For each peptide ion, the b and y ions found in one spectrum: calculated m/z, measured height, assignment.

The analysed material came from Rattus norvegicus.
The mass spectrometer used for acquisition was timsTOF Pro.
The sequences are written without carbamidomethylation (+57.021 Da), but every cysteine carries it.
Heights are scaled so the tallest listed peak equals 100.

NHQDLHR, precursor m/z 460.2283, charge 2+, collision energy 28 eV
252.109	49	b2
312.178	49	y2
425.262	89	y3
495.195	30	b4
540.289	47	y4
608.279	12	b5
668.347	100	y5
745.338	44	b6

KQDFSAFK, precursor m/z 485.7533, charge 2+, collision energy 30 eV
372.188	80	b3
452.250	55	y4
599.319	36	y5
606.288	100	b5
677.325	26	b6
714.346	74	y6
824.394	50	b7
842.404	65	y7

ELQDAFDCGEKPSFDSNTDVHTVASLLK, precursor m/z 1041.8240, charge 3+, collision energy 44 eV
460.313	47	y4
484.300	100	y9²⁺
486.219	35	b4
531.350	16	y5
557.257	65	b5
630.419	42	y6
692.875	39	y13²⁺
704.325	46	b6
915.965	33	y17²⁺
967.594	39	y9
1036.404	43	b9
1073.045	55	y20²⁺
1082.620	30	y10
1153.060	54	y21²⁺
1165.447	45	b10
1210.574	48	y22²⁺
1284.108	18	y23²⁺
1376.096	49	b25²⁺

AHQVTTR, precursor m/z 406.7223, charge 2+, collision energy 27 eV
209.103	56	b2
276.167	50	y2
337.162	36	b3
377.214	52	y3
476.283	25	y4
604.341	100	y5
741.400	15	y6

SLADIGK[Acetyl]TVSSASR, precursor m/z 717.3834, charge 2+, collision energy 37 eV
262.151	6	y2
272.160	24	b3
333.188	34	y3
387.187	57	b4
420.220	24	y4
500.271	44	b5
507.252	31	y5
557.293	17	b6
606.321	17	y6
707.368	74	y7
727.398	27	b7
828.446	3	b8
877.474	26	y8
927.515	16	b9
934.495	100	y9
1047.579	26	y10
1162.606	6	y11
1233.643	3	y12

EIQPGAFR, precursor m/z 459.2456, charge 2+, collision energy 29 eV
322.187	18	y2
371.193	12	b3
450.246	16	y4
468.245	19	b4
525.267	18	b5
547.299	100	y5
675.357	43	y6

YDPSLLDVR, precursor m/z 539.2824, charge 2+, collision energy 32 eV
274.187	47	y2
389.214	61	y3
502.298	100	y4
615.382	74	y5
702.414	51	y6
799.467	37	y7
914.494	12	y8

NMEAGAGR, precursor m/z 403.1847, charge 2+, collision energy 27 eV
232.140	10	y2
246.091	12	b2
303.178	7	y3
360.199	18	y4
375.133	13	b3
431.236	100	y5
560.279	64	y6
691.319	21	y7

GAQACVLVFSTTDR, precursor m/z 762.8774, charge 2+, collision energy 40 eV
257.124	50	b3
290.146	49	y2
328.162	34	b4
391.194	34	y3
488.192	6	b5
492.241	28	y4
579.273	41	y5
587.261	16	b6
700.345	20	b7
726.342	60	y6
799.413	7	b8
825.410	27	y7
938.494	100	y8
946.482	29	b9
1037.563	44	y9
1197.593	38	y10
1268.630	6	y11